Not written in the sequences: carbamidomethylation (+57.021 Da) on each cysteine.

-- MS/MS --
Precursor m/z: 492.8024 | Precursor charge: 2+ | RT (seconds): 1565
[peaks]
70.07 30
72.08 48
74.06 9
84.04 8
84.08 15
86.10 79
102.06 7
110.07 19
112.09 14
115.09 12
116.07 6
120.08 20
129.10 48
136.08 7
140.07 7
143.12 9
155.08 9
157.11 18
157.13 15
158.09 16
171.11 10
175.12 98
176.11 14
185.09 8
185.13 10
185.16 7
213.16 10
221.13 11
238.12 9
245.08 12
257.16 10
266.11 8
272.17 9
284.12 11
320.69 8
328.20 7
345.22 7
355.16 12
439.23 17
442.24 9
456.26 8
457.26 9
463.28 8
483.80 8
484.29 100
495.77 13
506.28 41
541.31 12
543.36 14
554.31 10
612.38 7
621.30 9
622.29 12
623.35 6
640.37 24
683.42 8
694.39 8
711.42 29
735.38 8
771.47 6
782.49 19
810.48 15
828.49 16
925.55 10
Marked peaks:
m/z 175.12: y1
m/z 345.22: y3
m/z 543.36: y5
m/z 771.47: y7
m/z 828.49: y8
m/z 442.24: b4
m/z 541.31: b5
m/z 640.37: b6
m/z 320.69: b6++
m/z 711.42: b7
m/z 810.48: b8
m/z 157.11: y1-H2O
m/z 158.09: y1-NH3
m/z 257.16: y2-NH3
m/z 328.20: y3-NH3
m/z 623.35: b6-NH3
m/z 694.39: b7-NH3
m/z 612.38: a6
m/z 683.42: a7
m/z 782.49: a8
m/z 483.80: precursor-H2O++
m/z 484.29: precursor-NH3++
m/z 143.12: int. VA-CO
m/z 171.11: int. VA
m/z 72.08: immonium V
m/z 84.04: immonium E-H2O
m/z 102.06: immonium E
m/z 112.09: immonium R-NH3
Proposed peptide: RGVEVVAVR
Probability: 99%
Runners-up: none close
Calculated mass: 983.5876 Da | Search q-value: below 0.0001 | From protein: 2,3,4,5-tetrahydropyridine-2,6-dicarboxylate N-succinyltransferase (dapD, A0ABY6I6J4) | Organism: Streptomyces peucetius | Precursor neutral mass: 983.590 Da | Order taken from the database: V3-E4

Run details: Sampled organism(s): Streptomyces peucetius subsp. caesius. Proteins were cut into peptides with trypsin. Spectra were recorded on Q Exactive HF using HCD fragmentation.